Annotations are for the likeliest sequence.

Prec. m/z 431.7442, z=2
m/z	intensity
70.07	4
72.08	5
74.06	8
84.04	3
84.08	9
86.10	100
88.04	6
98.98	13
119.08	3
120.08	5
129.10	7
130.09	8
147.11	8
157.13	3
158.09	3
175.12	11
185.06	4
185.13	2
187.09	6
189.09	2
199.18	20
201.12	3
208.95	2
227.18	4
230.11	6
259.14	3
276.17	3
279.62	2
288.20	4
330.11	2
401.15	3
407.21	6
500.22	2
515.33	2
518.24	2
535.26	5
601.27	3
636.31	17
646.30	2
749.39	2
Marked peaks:
ion	m/z
y1	175.12
y2	276.17
y3	407.21
y4	535.26
y5	636.31
y6	749.39
b2	227.18
y1-NH3	158.09
y2-NH3	259.14
y4-NH3	518.24
a2	199.18
internal TQ	230.11
Imm-T	74.06
Imm-Q-NH3	84.04
Imm-L/I	86.10
Best hit: LLTQMTR, confident
Modifications: none | Chemical formula: C36H67N11O11S | Error: -0.4 ppm | Bonds covered: 6 of 6 | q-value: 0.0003 | From protein: Envoplakin (EVPL, Q92817) | Residues: 527-533 | Organism: Homo sapiens | Observed mass: 861.474 Da | Residues the ladder does not order: none

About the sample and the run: The sample was obtained from Homo sapiens. Experimental condition: material: skin, forearm (sun-exposed). The peptides result from digestion with trypsin. Instrument | LTQ Orbitrap Velos.